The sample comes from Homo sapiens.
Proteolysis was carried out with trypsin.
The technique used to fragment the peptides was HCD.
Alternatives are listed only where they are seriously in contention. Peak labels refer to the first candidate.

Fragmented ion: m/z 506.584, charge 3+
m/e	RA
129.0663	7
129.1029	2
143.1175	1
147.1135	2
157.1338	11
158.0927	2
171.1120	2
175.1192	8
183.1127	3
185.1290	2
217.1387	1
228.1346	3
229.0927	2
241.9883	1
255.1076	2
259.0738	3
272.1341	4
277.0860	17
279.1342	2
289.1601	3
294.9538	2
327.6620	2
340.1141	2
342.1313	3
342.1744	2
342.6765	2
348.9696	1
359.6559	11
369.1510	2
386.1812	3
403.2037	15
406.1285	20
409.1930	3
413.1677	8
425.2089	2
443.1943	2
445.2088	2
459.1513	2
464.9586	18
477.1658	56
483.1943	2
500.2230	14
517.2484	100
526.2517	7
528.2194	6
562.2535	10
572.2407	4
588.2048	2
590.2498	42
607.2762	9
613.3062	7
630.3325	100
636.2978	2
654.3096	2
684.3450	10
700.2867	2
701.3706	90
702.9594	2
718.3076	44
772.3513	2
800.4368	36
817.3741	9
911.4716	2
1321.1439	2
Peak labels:
175.1192 → y1
289.1601 → y2
403.2037 → y3
517.2484 → y4
630.3325 → y5
701.3706 → y6
800.4368 → y7
277.0860 → b2
406.1285 → b3
477.1658 → b4
590.2498 → b5
718.3076 → b6
817.3741 → b7
158.0927 → y1-NH3
272.1341 → y2-NH3
386.1812 → y3-NH3
500.2230 → y4-NH3
613.3062 → y5-NH3
684.3450 → y6-NH3
342.6765 → y6-NH3^2
911.4716 → y8-NH3
259.0738 → b2-H2O
342.1313 → b3-CH4SO
413.1677 → b4-CH4SO
459.1513 → b4-H2O
526.2517 → b5-CH4SO
572.2407 → b5-H2O
654.3096 → b6-CH4SO
562.2535 → a5
143.1175 → int. VA-CO
157.1338 → int. AL-CO
171.1120 → int. VA
185.1290 → int. AL
228.1346 → int. QV
229.0927 → int. NN
Call: M(ox)EEALQVAINNNR
P(correct): 0.99
Mods: oxidation on M1
Matched intensity: 87%
Source protein: Probable E3 ubiquitin-protein ligase HERC6 (HERC6, Q8IVU3)
Taxon: Homo sapiens
Precursor neutral mass: 1516.730 Da
Residues whose order the peaks leave open: M1-E2